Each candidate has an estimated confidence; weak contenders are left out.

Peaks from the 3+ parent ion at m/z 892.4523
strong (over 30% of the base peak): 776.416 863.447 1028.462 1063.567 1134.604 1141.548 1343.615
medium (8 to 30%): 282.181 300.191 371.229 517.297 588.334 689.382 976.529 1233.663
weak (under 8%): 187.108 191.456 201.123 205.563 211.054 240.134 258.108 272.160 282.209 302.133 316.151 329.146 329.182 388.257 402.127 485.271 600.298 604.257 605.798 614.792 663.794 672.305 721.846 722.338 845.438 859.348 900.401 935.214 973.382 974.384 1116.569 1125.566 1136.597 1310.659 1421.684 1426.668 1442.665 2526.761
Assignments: y3 (388.257), y4 (517.297), y5 (588.334), y6 (689.382), y7 (776.416), y8 (863.447), y9 (976.529), y10 (1063.567), y11 (1134.604), y12 (1233.663), b2 (187.108), b3 (300.191), b4 (371.229), b5 (485.271), b6 (600.298), b9 (900.401), b10 (1028.462), b11 (1141.548), b13 (1343.615), b14 (1442.665), y8-H2O (845.438), b3-H2O (282.181), int SL (201.123), int EQ (258.108), int SLA (272.160), int SDV (302.133), int LSD (316.151), int AEQ (329.146), int QLS (329.182), int NN[Deamidated]GD (402.127)
Top candidate: VSLANN[Deamidated]GDQQLSDVVASISSTAEQIK (very strong, 98%)
Calculated monoisotopic mass: 2674.3297 Da; Share of listed intensity explained: 83%; Protein match: CARDB domain-containing protein (NVIE_028570, A0A060HUM0); Residues: 319-344; Protein's organism: Nitrososphaera viennensis; Observed mass: 2674.335 Da

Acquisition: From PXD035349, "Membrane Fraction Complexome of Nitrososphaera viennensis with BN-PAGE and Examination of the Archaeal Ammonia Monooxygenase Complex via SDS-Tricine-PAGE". The sample was obtained from Nitrososphaera viennensis EN76. Recorded for this sample: strain: EN76; material: membrane fraction; medium: freshwater medium with ammonium chloride and pyruvate; setting: continuous bioreactor culture; extract: n-dodecyl-beta-D-maltoside solubilised membrane proteins, gel bands. Proteins were proteolysed with trypsin. Mass spectrometer used: Q Exactive HF. The software merged each recognised isotope cluster into one peak at charge 1.